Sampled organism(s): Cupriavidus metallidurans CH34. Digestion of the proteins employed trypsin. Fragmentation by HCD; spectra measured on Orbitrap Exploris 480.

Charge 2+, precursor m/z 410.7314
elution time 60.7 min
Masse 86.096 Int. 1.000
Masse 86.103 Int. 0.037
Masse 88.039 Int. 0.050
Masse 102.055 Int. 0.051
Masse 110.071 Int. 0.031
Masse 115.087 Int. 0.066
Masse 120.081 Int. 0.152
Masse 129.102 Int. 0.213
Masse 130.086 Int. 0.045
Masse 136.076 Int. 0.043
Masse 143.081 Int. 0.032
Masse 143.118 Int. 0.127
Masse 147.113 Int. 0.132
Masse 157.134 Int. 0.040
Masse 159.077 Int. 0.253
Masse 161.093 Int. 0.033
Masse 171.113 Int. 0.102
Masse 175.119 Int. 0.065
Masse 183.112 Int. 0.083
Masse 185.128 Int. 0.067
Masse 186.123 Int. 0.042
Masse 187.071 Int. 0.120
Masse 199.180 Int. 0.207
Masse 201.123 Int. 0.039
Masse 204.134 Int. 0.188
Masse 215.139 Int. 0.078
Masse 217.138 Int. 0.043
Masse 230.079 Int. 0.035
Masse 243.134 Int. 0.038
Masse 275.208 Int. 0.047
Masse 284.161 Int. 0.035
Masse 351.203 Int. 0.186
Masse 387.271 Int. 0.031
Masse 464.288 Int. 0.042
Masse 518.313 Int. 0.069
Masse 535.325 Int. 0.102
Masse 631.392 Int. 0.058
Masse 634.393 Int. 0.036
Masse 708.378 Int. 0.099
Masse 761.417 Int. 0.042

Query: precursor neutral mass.
(m/z − 1.00728) × 2 = 819.448 Da.

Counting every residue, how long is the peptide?
It has 8 residues.

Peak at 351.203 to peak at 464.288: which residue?
A gap of 113.085 fits leucine or isoleucine (L/I), residue mass 113.084.

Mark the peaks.
86.096 [L/I immonium]; 88.039 [a1]; 120.081 [F immonium]; 129.102 [y1-H2O]; 130.086 [y1-NH3]; 143.118 [int. AV-CO]; 147.113 [y1]; 157.134 [int. AI-CO]; 159.077 [a2]; 171.113 [int. AV]; 185.128 [int. AI]; 186.123 [y2-H2O]; 187.071 [b2]; 204.134 [y2]; 351.203 [y3]; 464.288 [y4]; 535.325 [y5]; 634.393 [y6]

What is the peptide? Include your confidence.
DAVAIFGK
Reliability: 0.99

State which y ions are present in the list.
y1, y2, y3, y4, y5 and y6.